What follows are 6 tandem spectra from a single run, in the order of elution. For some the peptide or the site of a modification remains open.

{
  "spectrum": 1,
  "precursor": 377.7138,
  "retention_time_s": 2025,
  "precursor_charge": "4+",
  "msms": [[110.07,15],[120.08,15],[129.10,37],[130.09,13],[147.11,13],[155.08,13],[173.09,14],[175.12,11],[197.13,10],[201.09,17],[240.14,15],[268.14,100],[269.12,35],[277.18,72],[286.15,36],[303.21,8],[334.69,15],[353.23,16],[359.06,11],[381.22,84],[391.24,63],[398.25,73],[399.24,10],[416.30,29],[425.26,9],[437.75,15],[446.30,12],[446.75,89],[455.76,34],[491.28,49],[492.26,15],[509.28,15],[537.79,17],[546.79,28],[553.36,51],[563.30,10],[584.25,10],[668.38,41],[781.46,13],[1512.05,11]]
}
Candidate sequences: {"ERLQAELDHLRK": 0.99}
Chemical formula: C64H110N22O20; Precursor error: -0.4 ppm; Organism: Homo sapiens; Stretches of unproven order: E1-R2, L3-Q4
Peak annotations:
147.11: y1
303.21: y2
416.30: y3
553.36: y4
277.18: y4²⁺
668.38: y5
334.69: y5²⁺
391.24: y6²⁺
455.76: y7²⁺
491.28: y8²⁺
286.15: b2
129.10: y1-H2O
130.09: y1-NH3
446.75: y7-H2O²⁺
546.79: y9-NH3²⁺
268.14: b2-H2O
269.12: b2-NH3
381.22: b3-H2O
509.28: b4-H2O
173.09: internal-AE-CO
201.09: internal-AE
398.25: internal-RLQ
110.07: H immonium

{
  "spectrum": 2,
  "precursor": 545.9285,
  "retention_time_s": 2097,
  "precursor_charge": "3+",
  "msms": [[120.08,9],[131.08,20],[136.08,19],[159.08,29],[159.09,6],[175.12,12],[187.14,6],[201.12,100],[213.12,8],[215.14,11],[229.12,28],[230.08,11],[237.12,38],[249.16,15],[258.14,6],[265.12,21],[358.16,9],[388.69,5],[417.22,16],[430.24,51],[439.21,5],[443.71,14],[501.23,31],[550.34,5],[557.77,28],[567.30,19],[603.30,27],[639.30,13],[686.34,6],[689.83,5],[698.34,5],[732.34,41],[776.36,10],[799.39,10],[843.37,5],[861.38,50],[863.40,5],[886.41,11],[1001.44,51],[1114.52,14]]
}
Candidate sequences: {"SAVTYLN(+0.98)STMHPGTR": 0.99}
Chemical formula: C69H110N20O24S; Precursor error: -5.2 ppm; Organism: Homo sapiens; Stretches of unproven order: S1-A2, P12-T14
Peak annotations:
175.12: y1
430.24: y4
567.30: y5
698.34: y6
799.39: y7
886.41: y8
443.71: y8²⁺
1001.44: y9
501.23: y9²⁺
1114.52: y10
557.77: y10²⁺
639.30: y11²⁺
689.83: y12²⁺
159.08: b2
258.14: b3
131.08: a2
201.12: internal-VT
229.12: internal-LN(+0.98)
237.12: internal-TY-CO
265.12: internal-TY
136.08: Y immonium

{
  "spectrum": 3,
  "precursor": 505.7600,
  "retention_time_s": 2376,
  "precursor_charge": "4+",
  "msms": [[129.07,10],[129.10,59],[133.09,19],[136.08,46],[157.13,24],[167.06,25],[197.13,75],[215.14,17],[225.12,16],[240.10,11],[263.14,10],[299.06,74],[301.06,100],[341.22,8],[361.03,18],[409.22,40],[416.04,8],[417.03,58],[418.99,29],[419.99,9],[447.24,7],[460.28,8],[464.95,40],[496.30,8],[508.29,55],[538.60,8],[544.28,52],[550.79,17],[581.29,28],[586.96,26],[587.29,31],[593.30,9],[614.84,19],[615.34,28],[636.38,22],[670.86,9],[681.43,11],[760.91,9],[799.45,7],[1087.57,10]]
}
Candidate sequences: {"ELEQYQKTEAYKVFSR at M+1": 0.90}
Chemical formula: C91H139N23O29; Organism: Homo sapiens; Stretches of unproven order: E1-Q6, T8-A10, F14-R16
Peak annotations:
409.22: y3
508.29: y4
636.38: y5
799.45: y6
550.79: y9²⁺
614.84: y10²⁺
225.12: b2-H2O
215.14: a2
136.08: Y immonium
615.34: y10²⁺ iso1

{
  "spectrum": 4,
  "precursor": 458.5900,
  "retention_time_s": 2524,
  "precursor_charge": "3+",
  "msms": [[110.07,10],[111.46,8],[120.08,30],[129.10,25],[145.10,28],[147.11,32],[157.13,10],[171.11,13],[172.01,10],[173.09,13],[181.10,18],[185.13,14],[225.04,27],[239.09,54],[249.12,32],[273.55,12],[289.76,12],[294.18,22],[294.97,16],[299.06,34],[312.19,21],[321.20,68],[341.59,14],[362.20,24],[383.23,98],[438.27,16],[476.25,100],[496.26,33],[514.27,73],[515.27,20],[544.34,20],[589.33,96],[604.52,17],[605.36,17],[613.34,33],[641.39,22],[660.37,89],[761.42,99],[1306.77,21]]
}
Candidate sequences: {"PTIAMVTAINSQK": 0.90}
Chemical formula: C59H104N16O19S; Precursor error: +7.1 ppm; Organism: Homo sapiens; Stretches of unproven order: P1-I3, S11-Q12
Peak annotations:
147.11: y1
362.20: y3
476.25: y4
589.33: y5
660.37: y6
761.42: y7
496.26: y9²⁺
312.19: b3
383.23: b4
514.27: b5
613.34: b6
129.10: y1-H2O
173.09: y3-NH3²⁺
181.10: b2-H2O
294.18: b3-H2O
171.11: a2
157.13: internal-IA-CO
185.13: internal-IA

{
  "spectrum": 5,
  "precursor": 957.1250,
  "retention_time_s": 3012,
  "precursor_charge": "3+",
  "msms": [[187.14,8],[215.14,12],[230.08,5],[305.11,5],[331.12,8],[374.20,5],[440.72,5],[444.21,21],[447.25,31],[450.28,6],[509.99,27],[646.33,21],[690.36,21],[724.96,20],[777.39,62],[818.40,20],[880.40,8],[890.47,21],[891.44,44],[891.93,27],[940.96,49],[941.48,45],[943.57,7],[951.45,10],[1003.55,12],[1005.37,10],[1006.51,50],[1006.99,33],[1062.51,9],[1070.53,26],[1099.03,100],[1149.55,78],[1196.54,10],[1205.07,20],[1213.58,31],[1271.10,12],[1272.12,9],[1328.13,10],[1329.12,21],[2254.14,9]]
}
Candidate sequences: {"ITNN(+0.98)QTGQMVFSETVITSVGDEEGRR": 0.85, "ITN(+0.98)NQTGQMVFSETVITSVGDEEGRR": 0.05}
The site of the modification is ambiguous.
Chemical formula: C118H193N35O46S; Precursor error: -1.0 ppm; Organism: Homo sapiens; Stretches of unproven order: I1-T2, Q8-M9, F11-D21, E22-R26
Peak annotations (top candidate):
646.33: y5
891.44: y16²⁺
940.96: y17²⁺
1070.53: y19²⁺
1099.03: y20²⁺
1149.55: y21²⁺
1213.58: y22²⁺
1271.10: y23²⁺
1328.13: y24²⁺
215.14: b2
444.21: b4
1205.07: y22-NH3²⁺
187.14: a2
951.45: precursor-NH3³⁺
230.08: internal-NN(+0.98)

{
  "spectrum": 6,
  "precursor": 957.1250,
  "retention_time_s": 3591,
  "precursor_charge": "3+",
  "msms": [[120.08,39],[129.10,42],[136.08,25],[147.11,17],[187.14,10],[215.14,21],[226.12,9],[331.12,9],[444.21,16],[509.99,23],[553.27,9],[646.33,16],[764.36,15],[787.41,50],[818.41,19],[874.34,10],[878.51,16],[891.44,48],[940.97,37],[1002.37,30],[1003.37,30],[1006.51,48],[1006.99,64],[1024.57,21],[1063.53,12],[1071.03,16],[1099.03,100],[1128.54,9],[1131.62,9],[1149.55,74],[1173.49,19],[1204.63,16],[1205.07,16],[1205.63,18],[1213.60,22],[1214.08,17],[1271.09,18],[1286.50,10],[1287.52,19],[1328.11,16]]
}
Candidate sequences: {"ITNN(+0.98)QTGQMVFSETVITSVGDEEGRR": 0.75, "ITNNQ(+0.98)TGQMVFSETVITSVGDEEGRR": 0.10, "ITN(+0.98)NQTGQMVFSETVITSVGDEEGRR": 0.05}
The site of the modification is ambiguous.
Organism: Homo sapiens
Peak annotations (top candidate):
646.33: y5
553.27: y10²⁺
891.44: y16²⁺
940.97: y17²⁺
1006.51: y18²⁺
1099.03: y20²⁺
1149.55: y21²⁺
1213.60: y22²⁺
1271.09: y23²⁺
1328.11: y24²⁺
215.14: b2
444.21: b4
1205.07: y22-NH3²⁺
187.14: a2
331.12: internal-TNN(+0.98)
120.08: F immonium

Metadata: Species: Homo sapiens. Digested with trypsin. Fragmentation was carried out by HCD.